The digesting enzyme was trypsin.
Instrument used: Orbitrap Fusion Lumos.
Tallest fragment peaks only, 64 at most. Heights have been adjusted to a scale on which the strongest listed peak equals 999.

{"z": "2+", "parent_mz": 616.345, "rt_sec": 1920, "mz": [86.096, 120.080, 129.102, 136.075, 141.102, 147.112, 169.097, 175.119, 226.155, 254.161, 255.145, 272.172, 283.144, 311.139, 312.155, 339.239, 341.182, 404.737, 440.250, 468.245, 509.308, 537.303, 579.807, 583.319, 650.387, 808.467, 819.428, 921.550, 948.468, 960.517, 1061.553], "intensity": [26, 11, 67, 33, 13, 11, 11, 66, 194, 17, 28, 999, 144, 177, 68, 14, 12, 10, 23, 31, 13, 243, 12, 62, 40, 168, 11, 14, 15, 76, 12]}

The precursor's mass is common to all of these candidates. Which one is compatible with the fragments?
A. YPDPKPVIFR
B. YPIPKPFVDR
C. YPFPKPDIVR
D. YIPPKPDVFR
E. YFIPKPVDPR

E, YFIPKPVDPR.

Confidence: almost certain
Peaks accounted for: 86.096 is imm L/I; 120.080 is imm F; 136.075 is imm Y; 175.119 is y1; 226.155 is int PK; 254.161 is y2-H2O; 255.145 is y2-NH3; 272.172 is y2; 283.144 is a2; 311.139 is b2; 312.155 is int PVD; 339.239 is int IPK; 404.737 is y7(2+); 440.250 is int KPVD; 537.303 is int PKPVD; 583.319 is y5; 808.467 is y7; 921.550 is y8; 960.517 is b8